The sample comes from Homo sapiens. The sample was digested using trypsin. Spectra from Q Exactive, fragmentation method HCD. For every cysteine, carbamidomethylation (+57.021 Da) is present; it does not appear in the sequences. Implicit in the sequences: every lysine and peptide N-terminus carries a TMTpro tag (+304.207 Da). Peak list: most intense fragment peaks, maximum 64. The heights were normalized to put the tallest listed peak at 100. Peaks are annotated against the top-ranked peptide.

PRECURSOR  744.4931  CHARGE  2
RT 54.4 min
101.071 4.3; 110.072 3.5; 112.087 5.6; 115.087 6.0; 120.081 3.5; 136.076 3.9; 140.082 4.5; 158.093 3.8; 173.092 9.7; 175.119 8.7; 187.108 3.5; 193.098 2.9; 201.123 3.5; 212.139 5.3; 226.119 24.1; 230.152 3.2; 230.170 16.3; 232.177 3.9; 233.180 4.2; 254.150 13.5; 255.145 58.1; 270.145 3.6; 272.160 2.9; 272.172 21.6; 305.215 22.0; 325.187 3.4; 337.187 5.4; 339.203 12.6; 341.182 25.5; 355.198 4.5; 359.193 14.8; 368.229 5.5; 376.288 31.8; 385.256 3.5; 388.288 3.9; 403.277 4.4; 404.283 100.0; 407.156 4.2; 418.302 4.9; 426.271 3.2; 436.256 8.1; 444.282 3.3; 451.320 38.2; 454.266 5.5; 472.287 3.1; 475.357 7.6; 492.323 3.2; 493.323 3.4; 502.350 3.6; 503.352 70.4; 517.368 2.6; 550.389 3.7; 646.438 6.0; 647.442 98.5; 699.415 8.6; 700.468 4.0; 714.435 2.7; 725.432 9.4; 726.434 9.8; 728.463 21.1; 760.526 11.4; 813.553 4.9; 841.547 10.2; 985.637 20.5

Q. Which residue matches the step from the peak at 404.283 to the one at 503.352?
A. Observed difference: 99.069. Matching residue: valine (V). Residue mass: 99.068.

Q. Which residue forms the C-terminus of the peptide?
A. Lysine (K).

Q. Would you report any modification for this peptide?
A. No, none to report.

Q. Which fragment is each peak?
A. 404.28 b1+, 647.44 y3+, 503.35 b2+, 451.32 y1+, 376.29 a1+, 226.12 PQ internal, 305.22 cleaved tag, 728.46 b4+, 985.64 y6+, 339.20 PQI internal, 760.53 y4+, 841.55 b5+, 436.26 PQIP internal, 475.36 a2+, 813.55 a5+, 101.07 immonium Q, 700.47 a4+, 550.39 y2+, 325.19 VPQ internal, 493.32 y6++

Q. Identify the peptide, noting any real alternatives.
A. VVPQIPVK (confidence 99%)

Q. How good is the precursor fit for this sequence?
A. Calculation gives m/z 744.4939, hence an error of -1.1 ppm.

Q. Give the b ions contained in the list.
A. b1, b2, b4 and b5.

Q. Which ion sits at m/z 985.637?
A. The m/z 985.637 peak is y6+, meaning the last 6 residues (PQIPVK), charge 1+.

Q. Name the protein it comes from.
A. N-acetylglucosamine-6-phosphate deacetylase (AMDHD2, Q9Y303), residues 121 to 128.